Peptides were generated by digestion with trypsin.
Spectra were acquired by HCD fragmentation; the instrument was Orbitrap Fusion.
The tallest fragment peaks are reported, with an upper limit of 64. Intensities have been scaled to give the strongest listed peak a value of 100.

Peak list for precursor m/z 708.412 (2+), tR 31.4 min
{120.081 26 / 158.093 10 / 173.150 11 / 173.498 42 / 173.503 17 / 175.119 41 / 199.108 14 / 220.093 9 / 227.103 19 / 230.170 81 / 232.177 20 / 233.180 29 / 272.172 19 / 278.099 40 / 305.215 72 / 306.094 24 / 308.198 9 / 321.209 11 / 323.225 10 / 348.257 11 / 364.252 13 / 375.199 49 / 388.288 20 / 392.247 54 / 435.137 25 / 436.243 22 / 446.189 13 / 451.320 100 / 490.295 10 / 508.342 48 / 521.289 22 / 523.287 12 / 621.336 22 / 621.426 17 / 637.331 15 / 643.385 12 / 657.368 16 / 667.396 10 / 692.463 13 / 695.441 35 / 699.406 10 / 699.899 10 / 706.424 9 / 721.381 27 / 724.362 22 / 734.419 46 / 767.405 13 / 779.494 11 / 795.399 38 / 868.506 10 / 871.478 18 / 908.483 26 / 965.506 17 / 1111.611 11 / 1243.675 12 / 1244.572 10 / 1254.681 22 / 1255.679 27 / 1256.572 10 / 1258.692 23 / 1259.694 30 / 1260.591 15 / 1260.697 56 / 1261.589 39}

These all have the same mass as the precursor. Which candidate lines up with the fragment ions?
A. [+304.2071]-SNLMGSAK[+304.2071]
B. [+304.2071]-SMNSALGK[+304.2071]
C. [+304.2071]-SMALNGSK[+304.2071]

It's B: [+304.2071]-SMNSALGK[+304.2071].

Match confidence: 99%
Peak labels: 451.320 is y(1) | 508.342 is y(2) | 621.426 is y(3) | 692.463 is y(4) | 779.494 is y(5) | 392.247 is b(1) | 523.287 is b(2) | 637.331 is b(3) | 724.362 is b(4) | 795.399 is b(5) | 908.483 is b(6) | 965.506 is b(7) | 364.252 is a(1) | 767.405 is a(5) | 699.406 is precursor-H2O 2+ | 699.899 is precursor-NH3 2+ | 305.215 is tag ion